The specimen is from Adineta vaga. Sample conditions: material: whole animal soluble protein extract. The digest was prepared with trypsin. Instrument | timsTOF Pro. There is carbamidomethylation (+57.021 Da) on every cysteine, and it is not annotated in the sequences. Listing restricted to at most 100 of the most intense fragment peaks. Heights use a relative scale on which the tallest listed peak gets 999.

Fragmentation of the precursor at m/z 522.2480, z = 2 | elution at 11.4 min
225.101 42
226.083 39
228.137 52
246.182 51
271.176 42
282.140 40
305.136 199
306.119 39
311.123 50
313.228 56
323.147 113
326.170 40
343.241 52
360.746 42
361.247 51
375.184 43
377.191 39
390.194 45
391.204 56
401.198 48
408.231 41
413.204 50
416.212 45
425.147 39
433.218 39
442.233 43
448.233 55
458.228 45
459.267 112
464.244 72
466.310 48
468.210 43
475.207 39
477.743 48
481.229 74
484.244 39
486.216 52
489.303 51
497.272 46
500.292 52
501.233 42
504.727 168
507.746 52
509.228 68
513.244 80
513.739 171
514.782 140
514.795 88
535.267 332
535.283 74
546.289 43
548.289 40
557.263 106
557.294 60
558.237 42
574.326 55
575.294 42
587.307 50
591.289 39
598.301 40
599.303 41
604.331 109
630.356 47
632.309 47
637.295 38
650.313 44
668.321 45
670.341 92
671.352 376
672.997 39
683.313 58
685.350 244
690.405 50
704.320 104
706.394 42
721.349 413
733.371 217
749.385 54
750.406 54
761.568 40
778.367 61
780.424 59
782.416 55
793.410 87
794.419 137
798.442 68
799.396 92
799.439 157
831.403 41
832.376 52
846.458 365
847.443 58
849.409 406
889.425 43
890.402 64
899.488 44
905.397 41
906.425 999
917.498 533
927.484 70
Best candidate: HGQWSCLR (99%)
Modifications: only the fixed ones; Molecular formula: C44H66N16O12S; Monoisotopic mass: 1042.4767 Da; Precursor mass error: +4.6 ppm; Matched intensity: 34%; Bonds covered: 5 of 7; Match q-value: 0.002; Measured neutral mass: 1042.481 Da; Stretches of unproven order: C6-R8
Labelled peaks: y2-NH3 271.176, b3-H2O 305.136, b3-NH3 306.119, b3 323.147, y3 448.233, a4 481.229, b4 509.228, parent-H2O++ 513.244, parent-NH3++ 513.739, y4 535.267, y5-NH3 704.320, y5 721.349, y6-H2O 831.403, y6-NH3 832.376, y6 849.409, y7 906.425